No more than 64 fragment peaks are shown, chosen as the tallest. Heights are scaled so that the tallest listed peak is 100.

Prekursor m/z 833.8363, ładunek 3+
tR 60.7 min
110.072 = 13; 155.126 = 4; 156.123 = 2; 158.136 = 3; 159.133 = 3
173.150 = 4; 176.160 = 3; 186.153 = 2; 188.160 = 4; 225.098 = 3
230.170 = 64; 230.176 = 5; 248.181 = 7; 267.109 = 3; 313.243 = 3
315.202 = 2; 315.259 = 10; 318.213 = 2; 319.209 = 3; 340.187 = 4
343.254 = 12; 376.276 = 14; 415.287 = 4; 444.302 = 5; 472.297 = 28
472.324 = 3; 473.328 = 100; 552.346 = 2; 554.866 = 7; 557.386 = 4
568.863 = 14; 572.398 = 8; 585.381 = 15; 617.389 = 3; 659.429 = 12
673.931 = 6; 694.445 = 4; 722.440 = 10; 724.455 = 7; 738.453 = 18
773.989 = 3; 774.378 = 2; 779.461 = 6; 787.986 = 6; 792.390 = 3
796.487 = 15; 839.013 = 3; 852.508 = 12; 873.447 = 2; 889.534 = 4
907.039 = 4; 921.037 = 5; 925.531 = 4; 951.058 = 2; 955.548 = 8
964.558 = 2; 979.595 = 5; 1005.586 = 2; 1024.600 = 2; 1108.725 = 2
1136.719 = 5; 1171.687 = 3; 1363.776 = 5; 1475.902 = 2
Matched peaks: 376.28 [y1], 473.33 [y2], 572.40 [y3], 659.43 [y4], 796.49 [y5], 925.53 [y6], 1024.60 [y7], 1363.78 [y10], 889.53 [y12++], 343.25 [b1], 472.30 [b2], 585.38 [b3], 722.44 [b4], 779.46 [b5], 1136.72 [b6], 568.86 [b6++], 617.39 [b7++], 673.93 [b8++], 1475.90 [b9], 738.45 [b9++], 787.99 [b10++], 852.51 [b11++], 921.04 [b12++], 964.56 [b13++], 955.55 [b13-H2O++], 315.26 [a1], 444.30 [a2], 557.39 [a3], 694.45 [a4], 1108.73 [a6], 225.10 [int(HS)], 267.11 [int(EH)], 340.19 [int(PIE)], 415.29 [int(GK[TMT6plex])], 552.35 [int(HGK[TMT6plex])], 110.07 [imm(H)], 230.17 [tag ion]
Possible identities:
  [TMT6plex]-IELHGK[TMT6plex]PIEVEHSVPK[TMT6plex]	0.99
Calculated monoisotopic mass: 2498.4829 Da
Precursor mass error: +1.7 ppm
Explained intensity: 82%
Source protein: Insulin-like growth factor 2 mRNA-binding protein 3 (IGF2BP3, O00425)
Protein's organism: Homo sapiens
Order not fixed by the main ion series: none

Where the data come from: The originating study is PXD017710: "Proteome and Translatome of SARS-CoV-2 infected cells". Organism(s): Homo sapiens. Conditions of this sample: run type: fraction series; material: cells; fraction: 5. The protease here was trypsin. The instrument in this experiment was Q Exactive HF; ions were fragmented by HCD.